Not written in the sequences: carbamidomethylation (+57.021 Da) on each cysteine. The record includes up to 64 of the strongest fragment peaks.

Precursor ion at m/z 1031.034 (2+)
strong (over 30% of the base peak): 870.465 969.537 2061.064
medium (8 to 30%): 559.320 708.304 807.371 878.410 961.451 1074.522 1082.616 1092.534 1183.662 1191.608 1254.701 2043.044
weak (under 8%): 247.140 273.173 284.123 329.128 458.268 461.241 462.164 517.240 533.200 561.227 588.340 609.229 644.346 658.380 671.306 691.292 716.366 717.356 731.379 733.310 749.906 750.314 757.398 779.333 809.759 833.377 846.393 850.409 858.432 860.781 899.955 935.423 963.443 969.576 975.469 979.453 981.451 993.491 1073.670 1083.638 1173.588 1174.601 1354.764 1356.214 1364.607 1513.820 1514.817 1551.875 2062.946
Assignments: y4 = 458.268, y5 +T = 559.320, y6 +V = 658.380, y8 +PD = 870.465, y9 +V = 969.537, y10 +L = 1082.616, y11 +T = 1183.662, y12 +A = 1254.701, y14 +CV = 1513.820, y14^2+ = 757.398, y16^2+ +DS = 858.432, b2 +VF = 247.140, b4 +VD = 461.241, b6 +SC = 708.304, b7 +V = 807.371, b8 +A = 878.410, b9 +T = 979.453, b10 +L = 1092.534, b11 +V = 1191.608, b9-18 = 961.451, b10-18 = 1074.522, b11-18 = 1173.588, a8 = 850.409, p = 2061.064, internal VDSC = 462.164, b11-18 isotope = 1174.601, y14 isotope = 1514.817
Suggested sequence: VFVDSCVATLVPDVTSVPR, good, 95%
PTMs: only the fixed ones | Chemical formula: C91H149N23O29S | Bond coverage: 13 of 18 | Observed mass: 2060.053 Da | Order not shown by the fragments: V1-F2, P12-D13, S16-R19

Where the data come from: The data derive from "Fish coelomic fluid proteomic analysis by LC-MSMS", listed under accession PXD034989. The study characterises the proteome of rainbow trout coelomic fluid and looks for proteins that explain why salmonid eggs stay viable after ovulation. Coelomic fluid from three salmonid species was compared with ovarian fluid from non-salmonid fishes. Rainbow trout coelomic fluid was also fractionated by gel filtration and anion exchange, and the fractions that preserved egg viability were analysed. Cleaved with trypsin. Acquisition was done on timsTOF Pro.